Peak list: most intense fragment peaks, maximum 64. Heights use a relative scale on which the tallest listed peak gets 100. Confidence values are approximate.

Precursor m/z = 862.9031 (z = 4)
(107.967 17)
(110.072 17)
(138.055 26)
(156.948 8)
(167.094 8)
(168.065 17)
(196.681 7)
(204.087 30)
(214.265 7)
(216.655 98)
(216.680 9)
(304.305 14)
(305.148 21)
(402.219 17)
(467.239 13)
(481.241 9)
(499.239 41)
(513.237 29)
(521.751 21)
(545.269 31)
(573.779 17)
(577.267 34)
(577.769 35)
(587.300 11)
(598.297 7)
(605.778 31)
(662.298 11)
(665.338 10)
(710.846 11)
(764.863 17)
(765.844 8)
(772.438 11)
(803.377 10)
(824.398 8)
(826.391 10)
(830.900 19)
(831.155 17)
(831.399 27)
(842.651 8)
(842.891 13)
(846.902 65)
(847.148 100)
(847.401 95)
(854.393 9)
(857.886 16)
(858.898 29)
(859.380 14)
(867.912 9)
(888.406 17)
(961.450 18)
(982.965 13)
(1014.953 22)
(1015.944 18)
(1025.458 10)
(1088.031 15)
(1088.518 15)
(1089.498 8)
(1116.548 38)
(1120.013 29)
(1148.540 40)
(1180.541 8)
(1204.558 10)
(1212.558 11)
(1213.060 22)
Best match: (tmt)-GDQGPM(ox)GHQGPIGQEGEP(ox)GRP(ox)GSP(ox)GLP(ox)GM(ox)P(ox)GR
Assignment confidence: 30%
Other candidates: (tmt)-GDQGP(ox)MGHQGPIGQEGEP(ox)GRP(ox)GSP(ox)GLP(ox)GM(ox)P(ox)GR (10%)
Positional isomers that this scan does not fully resolve.
Assignments for the first candidate:
m/z 110.072: imm(H)
m/z 402.219: b2
m/z 513.237: b8 2+
m/z 577.267: b9 2+
m/z 577.769: b9 2+ 13C
m/z 587.300: b4
m/z 598.297: y6-CH4SO
m/z 605.778: b10 2+
m/z 662.298: y6
m/z 710.846: b12 2+
m/z 764.863: y15 2+
m/z 803.377: b14 2+
m/z 831.399: b6
m/z 846.902: precursor-CH4SO 4+
m/z 847.148: precursor-CH4SO 4+ 13C
m/z 847.401: precursor-CH4SO 4+ 13C2
m/z 854.393: y25 3+
m/z 857.886: y17 2+
m/z 858.898: b15-H2O 2+
m/z 859.380: b15-NH3 2+
m/z 867.912: b15 2+
m/z 888.406: b7
m/z 1014.953: y20 2+
m/z 1025.458: b8
m/z 1088.031: y22-CH4SO 2+
m/z 1089.498: y11
m/z 1120.013: y22 2+
m/z 1148.540: y23 2+
m/z 1180.541: b21 2+
m/z 1212.558: y24 2+
m/z 1213.060: y24 2+ 13C

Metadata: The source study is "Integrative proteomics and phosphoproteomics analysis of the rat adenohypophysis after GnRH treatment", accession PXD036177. Origin (species): Rattus norvegicus. Conditions of this sample: material: adenohypophysis; multiplexed conditions: negative control and GnRH (gonadorelin) treated. The peptides result from digestion with trypsin. Instrument: Q Exactive HF (fragmentation by HCD).